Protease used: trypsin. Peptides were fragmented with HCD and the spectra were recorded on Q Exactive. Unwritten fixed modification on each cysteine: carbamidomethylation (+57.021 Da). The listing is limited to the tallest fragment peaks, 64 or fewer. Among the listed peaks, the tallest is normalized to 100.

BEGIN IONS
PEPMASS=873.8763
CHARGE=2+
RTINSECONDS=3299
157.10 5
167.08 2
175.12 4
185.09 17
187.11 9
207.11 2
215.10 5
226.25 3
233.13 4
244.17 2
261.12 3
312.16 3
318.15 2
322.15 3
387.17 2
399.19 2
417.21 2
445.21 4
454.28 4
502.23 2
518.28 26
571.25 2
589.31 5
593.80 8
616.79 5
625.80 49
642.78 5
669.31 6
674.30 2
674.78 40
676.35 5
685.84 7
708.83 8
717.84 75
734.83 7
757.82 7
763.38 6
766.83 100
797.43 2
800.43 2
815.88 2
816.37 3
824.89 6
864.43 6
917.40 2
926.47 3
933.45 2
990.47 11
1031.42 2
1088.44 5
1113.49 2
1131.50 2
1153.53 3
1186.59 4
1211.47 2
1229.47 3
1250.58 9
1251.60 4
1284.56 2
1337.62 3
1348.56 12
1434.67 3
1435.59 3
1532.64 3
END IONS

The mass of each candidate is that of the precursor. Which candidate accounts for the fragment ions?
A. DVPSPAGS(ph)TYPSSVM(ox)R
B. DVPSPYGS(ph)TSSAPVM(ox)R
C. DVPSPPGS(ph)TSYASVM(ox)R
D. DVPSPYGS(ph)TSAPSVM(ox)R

DVPSPYGS(ph)TSSAPVM(ox)R, candidate B.

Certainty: confident
Marked peaks: 766.83 y14^2 | 717.84 y14-H3PO4^2 | 625.80 y12-H3PO4^2 | 674.78 y12^2 | 518.28 y4 | 185.09 PS internal | 1348.56 y12 | 990.47 y10-H3PO4 | 187.11 a2 | 1250.58 y12-H3PO4 | 757.82 y14-H2O^2 | 734.83 y14-CH4SO^2 | 824.89 precursor-H3PO4^2 | 864.43 y8 | 763.38 y7 | 669.31 y13-H3PO4^2 | 642.78 y12-CH4SO^2 | 676.35 y6 | 589.31 y5 | 157.10 PS-CO internal | 1088.44 y10 | 215.10 b2 | 233.13 PY-CO internal | 175.12 y1 | 454.28 y4-CH4SO | 445.21 PSPY internal | 1532.64 y14 | 312.16 b3 | 1153.53 y11-H3PO4 | 1337.62 y13-H3PO4 | 1435.59 y13 | 261.12 PY internal | 1229.47 b12 | 816.37 y15^2 | 322.15 y2 | 1434.67 y14-H3PO4 | 399.19 b4 | 933.45 y9-H3PO4 | 167.08 PS-H2O internal | 1031.42 y9 | 1284.56 y12-CH4SO | 318.15 PYG internal | 1211.47 b12-H2O | 1131.50 b12-H3PO4 | 502.23 PSPYG internal